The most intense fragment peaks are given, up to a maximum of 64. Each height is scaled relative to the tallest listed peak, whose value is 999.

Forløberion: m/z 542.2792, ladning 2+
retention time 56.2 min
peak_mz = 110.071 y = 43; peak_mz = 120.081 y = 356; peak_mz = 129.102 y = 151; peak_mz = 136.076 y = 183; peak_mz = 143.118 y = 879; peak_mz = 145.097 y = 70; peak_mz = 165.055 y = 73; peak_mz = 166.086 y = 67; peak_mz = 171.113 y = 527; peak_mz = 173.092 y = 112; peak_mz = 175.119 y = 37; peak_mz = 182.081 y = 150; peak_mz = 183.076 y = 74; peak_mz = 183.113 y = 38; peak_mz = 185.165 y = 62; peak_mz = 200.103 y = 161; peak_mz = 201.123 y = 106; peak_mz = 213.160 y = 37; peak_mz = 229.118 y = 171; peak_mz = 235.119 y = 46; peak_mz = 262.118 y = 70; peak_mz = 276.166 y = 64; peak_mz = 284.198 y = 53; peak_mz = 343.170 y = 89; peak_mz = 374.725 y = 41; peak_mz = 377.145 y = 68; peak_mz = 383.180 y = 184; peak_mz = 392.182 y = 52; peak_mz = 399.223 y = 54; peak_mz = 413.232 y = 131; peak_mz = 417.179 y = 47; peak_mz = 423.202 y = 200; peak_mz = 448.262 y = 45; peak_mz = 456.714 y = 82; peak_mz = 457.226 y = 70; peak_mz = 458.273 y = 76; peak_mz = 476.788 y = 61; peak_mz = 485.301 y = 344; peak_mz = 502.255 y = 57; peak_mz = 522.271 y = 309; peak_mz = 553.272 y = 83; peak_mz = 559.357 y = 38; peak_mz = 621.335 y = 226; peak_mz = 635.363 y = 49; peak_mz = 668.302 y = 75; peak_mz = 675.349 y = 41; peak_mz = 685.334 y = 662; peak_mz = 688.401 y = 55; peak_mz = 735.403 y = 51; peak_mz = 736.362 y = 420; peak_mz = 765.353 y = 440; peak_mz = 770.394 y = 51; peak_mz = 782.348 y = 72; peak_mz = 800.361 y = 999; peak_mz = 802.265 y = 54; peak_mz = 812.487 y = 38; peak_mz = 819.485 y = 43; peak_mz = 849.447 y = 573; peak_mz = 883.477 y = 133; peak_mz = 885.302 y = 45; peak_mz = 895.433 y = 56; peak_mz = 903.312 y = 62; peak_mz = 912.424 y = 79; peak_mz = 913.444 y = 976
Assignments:
ion	m/z
y6	800.361
y7	913.444
a2	143.118
y5	685.334
y7-CH4SO	849.447
b2	171.113
y6-CH4SO	736.362
y4	522.271
y5-CH4SO	621.335
y3	423.202
immonium Y	136.076
int(LD)	229.118
int(LD-CO)	201.123
y5²⁺	343.170
y4-CH4SO	458.273
y5-NH3	668.302
y6-H2O	782.348
y7²⁺	457.226
y2	276.166
int(VL-CO)	185.165
y7-H2O	895.433
b4	399.223
b3	284.198
int(LDY)	392.182
y1	175.119
int(VL)	213.160
Best candidate: AVLDYVM(+15.99)TR, probability 99%
Mods: oxidation on M7 | Calculated mass: 1082.5430 Da | Mass error: +0.8 ppm | Intensity explained: 65% | Protein: Protein ABHD13 (ABHD13, Q7L211) | Location: 171-179 | Residues whose order the peaks leave open: A1-V2

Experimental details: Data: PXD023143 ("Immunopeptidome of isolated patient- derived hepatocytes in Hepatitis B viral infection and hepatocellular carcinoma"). organism=Homo sapiens. Sample conditions: extract: HLA-I bound peptides (immunoprecipitation). Undigested sample; no protease applied. Measured on Orbitrap Fusion Lumos (HCD).